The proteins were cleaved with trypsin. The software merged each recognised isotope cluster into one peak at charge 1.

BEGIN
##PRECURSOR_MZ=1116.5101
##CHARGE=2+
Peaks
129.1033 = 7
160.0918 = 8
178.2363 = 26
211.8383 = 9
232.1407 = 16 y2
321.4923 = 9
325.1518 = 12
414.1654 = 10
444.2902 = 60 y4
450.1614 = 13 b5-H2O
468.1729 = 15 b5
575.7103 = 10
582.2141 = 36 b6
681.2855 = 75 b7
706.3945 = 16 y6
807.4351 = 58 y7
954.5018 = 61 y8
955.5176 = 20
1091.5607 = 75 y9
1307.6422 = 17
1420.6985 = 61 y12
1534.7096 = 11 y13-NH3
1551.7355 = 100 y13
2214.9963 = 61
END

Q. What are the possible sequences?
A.
- (-17.03)-QGPSDNVMNNTHFTFDLVGR, 99%

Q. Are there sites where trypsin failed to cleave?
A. No missed cleavages.